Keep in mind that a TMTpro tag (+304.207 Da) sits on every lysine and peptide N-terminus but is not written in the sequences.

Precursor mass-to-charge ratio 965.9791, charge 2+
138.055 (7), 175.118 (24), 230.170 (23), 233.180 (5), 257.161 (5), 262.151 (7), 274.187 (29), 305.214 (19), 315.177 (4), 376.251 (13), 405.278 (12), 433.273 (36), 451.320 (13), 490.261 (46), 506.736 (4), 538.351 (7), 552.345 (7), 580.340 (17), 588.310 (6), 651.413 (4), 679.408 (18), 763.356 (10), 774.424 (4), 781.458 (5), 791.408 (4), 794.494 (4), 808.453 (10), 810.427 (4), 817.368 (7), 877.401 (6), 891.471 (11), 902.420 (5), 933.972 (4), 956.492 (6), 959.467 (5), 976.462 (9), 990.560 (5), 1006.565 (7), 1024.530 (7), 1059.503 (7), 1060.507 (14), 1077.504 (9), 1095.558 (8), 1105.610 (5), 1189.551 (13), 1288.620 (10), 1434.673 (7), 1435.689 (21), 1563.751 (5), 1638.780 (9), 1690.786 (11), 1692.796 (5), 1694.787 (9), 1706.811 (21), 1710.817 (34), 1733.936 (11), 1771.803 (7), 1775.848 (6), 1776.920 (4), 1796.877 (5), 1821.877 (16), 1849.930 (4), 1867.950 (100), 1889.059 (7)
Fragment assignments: y1 +R = 175.118, y2 +V = 274.187, y4 +SE = 490.261, y7 +GTD = 763.356, y8 +N = 877.401, y9 +V = 976.462, b1 +Q = 433.273, b2 +F = 580.340, b3 +V = 679.408, b4 +E = 808.453, y2-NH3 = 257.161, y10-CH4SO = 1059.503, b6-CH4SO = 990.560, a1 = 405.278, a2 = 552.345, a3 = 651.413, precursor-CH4SO 2+ = 933.972, cleaved tag = 305.214
Suggested sequence: QFVEM(ox)VNGTDSEVR
Assignment confidence: 99%
Modified residues: oxidation on M5
Intensity explained: 35%
Backbone bonds with an ion: 10 of 13
Protein's organism: Mus musculus
Neutral mass: 1929.944 Da
Residues the ladder does not order: G8-D10, S11-E12

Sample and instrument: Organism: Mus musculus. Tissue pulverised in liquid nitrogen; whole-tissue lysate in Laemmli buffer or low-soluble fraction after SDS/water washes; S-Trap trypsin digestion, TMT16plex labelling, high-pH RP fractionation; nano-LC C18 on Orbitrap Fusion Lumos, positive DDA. Recorded for this sample: strain: C57BL/6J; genotype: wild type; mixed in run: ages 6, 15, 24 and 30 months. Peptides were produced with trypsin as the protease. The spectra were recorded on Orbitrap Fusion Lumos.